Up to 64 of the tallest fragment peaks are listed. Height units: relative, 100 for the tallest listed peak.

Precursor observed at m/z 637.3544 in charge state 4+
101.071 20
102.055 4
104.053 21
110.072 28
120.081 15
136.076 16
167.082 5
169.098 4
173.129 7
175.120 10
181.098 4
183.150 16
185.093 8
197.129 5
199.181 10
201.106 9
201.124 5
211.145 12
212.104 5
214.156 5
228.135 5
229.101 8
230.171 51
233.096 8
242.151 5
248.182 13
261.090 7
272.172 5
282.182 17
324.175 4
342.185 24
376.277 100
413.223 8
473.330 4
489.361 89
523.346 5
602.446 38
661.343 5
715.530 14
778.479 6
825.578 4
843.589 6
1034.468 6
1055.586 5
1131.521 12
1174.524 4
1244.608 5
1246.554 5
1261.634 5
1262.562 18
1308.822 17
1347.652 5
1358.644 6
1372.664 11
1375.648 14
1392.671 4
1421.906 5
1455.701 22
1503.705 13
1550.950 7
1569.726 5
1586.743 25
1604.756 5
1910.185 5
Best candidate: MPLATSTDHGHNLQTVQLLIK[+229.1629]
Probability: 99%
Molecular formula: C109[13C]4H189N30[15N]O33S | Calculated monoisotopic mass: 2545.3889 Da | Backbone bonds with an ion: 12 of 20 | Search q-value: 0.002 | Source protein: Spectrin beta chain, non-erythrocytic 1 (SPTBN1, Q01082) | Precursor neutral mass: 2545.388 Da | Order not fixed by the main ion series: M1-P2, T5-N12
Assignments: imm. Q = 101.071 | imm. M = 104.053 | imm. H = 110.072 | internal TV-CO = 173.129 | internal PL-CO = 183.150 | a2 = 201.106 | internal TV = 201.124 | internal PL = 211.145 | internal LQ-CO = 214.156 | internal NL = 228.135 | b2 = 229.101 | intact tag = 230.171 | internal LQ = 242.151 | internal PLA = 282.182 | b3-H2O = 324.175 | b3 = 342.185 | y1 = 376.277 | b4 = 413.223 | y2 = 489.361 | y3 = 602.446 | y4 = 715.530 | y5 = 843.589 | b12 = 1262.562 | a13 = 1347.652 | b13 = 1375.648 | b14 = 1503.705 | b15-H2O = 1586.743 | b15 = 1604.756

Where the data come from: In terms of species, the sample is from Homo sapiens. Sample conditions: strain: iPSC line with NKX2-1 GFP and SFTPC tdTomato reporters; material: iPSC-derived alveolar epithelial type 2 cells; genotype: doxycycline-inducible KRAS G12D in AAVS1; extract: whole proteome; tmt mix: doxycycline vs vehicle. The proteins underwent trypsin digestion. Which instrument? Q Exactive HF-X. Note that fragments of known charge are reported as if singly charged.